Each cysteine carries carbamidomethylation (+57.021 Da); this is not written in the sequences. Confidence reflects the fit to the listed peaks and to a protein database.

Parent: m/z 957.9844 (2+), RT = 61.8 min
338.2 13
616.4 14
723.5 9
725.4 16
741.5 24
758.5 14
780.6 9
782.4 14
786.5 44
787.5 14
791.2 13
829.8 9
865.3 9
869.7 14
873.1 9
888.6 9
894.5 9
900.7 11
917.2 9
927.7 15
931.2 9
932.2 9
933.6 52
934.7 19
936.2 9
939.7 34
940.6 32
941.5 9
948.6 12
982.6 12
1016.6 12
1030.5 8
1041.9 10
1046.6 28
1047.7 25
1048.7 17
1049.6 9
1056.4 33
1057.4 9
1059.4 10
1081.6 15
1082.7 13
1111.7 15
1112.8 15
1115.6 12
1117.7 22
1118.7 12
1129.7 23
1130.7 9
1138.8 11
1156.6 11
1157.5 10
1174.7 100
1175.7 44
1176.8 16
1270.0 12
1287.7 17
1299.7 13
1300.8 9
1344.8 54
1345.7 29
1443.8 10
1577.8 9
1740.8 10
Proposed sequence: AGLDDVGIGALFGLYDYR - confident, 99%
Modifications: none
Elemental formula: C88H131N21O27
Matched intensity: 55%
Cleavages seen: 11 of 17
From protein: Fe-hydrogenase assembly protein (HydG, Q6PSL4)
Position in protein: 317-334
Protein's organism: Chlamydomonas reinhardtii
Measured neutral mass: 1913.954 Da
Order not shown by the fragments: A1-D5, G13-L14, Y15-D16
Peak labels: [(338.2, "y2+"), (616.4, "y4+"), (786.5, "y6+"), (933.6, "y7+"), (1046.6, "y8+"), (1117.7, "y9+"), (1174.7, "y10+"), (1287.7, "y11+"), (1344.8, "y12+"), (1443.8, "y13+"), (741.5, "b8+"), (869.7, "b10+"), (982.6, "b11+"), (1129.7, "b12+"), (1299.7, "b14+"), (1577.8, "b16+"), (1740.8, "b17+"), (723.5, "b8-H2O+"), (1111.7, "b12-H2O+"), (787.5, "y6+ isotope"), (934.7, "y7+ isotope"), (1118.7, "y9+ isotope"), (1130.7, "b12+ isotope"), (1175.7, "y10+ isotope"), (1300.8, "b14+ isotope"), (1345.7, "y12+ isotope")]

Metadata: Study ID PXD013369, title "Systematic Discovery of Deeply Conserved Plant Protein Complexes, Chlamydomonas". This sample is of Chlamydomonas reinhardtii origin. For digestion, trypsin was used. Precursors were fragmented using CID. Fragments were measured at unit resolution, so match them within 0.5 m/z.